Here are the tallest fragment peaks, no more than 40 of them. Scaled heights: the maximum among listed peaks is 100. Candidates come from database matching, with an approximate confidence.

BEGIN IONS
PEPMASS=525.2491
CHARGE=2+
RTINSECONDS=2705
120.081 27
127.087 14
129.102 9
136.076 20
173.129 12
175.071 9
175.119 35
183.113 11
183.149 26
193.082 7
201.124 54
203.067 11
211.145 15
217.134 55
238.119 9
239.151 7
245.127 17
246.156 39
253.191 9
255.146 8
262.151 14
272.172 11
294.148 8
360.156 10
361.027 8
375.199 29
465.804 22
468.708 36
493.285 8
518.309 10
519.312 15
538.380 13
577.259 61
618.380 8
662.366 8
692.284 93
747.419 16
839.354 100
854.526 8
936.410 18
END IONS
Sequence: LPFDSDEAR
P(correct): 99%
Chemical formula: C45H68N12O17
Theoretical neutral mass: 1048.4825 Da
Explained intensity: 65%
Cleavages seen: 7 of 8
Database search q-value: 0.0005
From protein: Ribonucleoside-diphosphate reductase (PTSG_01558, F2U0P8)
Position in protein: 516-524
Organism: Salpingoeca rosetta
Measured neutral mass: 1048.484 Da
Order taken from the database: S5-D6
Ions assigned: 120.081 -> Imm-F | 175.071 -> internal DS-CO | 175.119 -> y1 | 183.149 -> a2 | 203.067 -> internal DS | 211.145 -> b2 | 217.134 -> internal PF-CO | 245.127 -> internal PF | 246.156 -> y2 | 360.156 -> internal PFD | 375.199 -> y3 | 468.708 -> y8++ | 577.259 -> y5 | 692.284 -> y6 | 839.354 -> y7 | 936.410 -> y8

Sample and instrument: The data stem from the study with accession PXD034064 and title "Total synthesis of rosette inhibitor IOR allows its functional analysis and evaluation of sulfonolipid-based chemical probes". Photoaffinity probe (7.5 µM) labelling with UV crosslinking, then click chemistry to biotin-TAMRA. Streptavidin enrichment with on-bead trypsin/Lys-C digestion, or in-gel digestion. Nano-LC on a 50 cm C18 column, DDA on Q Exactive Plus/HF. The protease used was trypsin.